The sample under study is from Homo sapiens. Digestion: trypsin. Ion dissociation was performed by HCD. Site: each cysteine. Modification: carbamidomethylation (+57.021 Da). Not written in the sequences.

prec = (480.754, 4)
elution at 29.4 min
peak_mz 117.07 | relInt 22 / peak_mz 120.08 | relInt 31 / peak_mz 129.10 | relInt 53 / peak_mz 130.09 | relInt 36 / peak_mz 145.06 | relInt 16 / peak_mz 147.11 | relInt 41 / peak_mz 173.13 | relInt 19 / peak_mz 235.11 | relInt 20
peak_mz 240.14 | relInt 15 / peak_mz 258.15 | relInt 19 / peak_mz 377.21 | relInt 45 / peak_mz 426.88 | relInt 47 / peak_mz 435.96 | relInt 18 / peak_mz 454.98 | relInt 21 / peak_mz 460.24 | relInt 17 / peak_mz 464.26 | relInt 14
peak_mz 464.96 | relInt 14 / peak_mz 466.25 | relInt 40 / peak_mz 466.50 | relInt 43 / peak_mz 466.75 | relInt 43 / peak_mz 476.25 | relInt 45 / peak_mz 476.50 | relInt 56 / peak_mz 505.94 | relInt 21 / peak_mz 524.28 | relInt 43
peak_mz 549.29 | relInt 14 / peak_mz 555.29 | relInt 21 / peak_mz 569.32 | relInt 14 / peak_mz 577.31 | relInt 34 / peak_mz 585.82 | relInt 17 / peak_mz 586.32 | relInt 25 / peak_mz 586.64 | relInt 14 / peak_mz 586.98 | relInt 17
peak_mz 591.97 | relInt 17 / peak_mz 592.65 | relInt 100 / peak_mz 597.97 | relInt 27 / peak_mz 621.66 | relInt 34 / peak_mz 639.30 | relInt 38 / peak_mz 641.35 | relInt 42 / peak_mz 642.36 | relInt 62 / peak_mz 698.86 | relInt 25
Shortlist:
* GSLRVEERPEKDFTEK, 99%
PTMs: none
Theoretical neutral mass: 1918.9749 Da
Matched intensity: 78%
Bonds covered: 10 of 15
Organism: Homo sapiens
Precursor neutral mass: 1918.987 Da
Peaks accounted for: 147.11 y1 +K; 377.21 y3 +TE; 524.28 y4 +F; 639.30 y5 +D; 426.88 y10^3+; 592.65 y14^3+; 621.66 y15^3+ +S; 466.50 y15^4+; 145.06 b2 +GS; 258.15 b3 +L; 642.36 b6 +RVE; 464.26 b8^2+ +ER; 577.31 b10^2+ +PE; 641.35 b11^2+ +K; 698.86 b12^2+ +D; 466.25 b12^3+; 591.97 b15^3+ +FTE; 129.10 y1-H2O; 130.09 y1-NH3; 240.14 b3-H2O; 117.07 a2; 476.25 p-H2O^4+; 476.50 p-NH3^4+; 120.08 F immonium; 466.75 y15^4+ iso1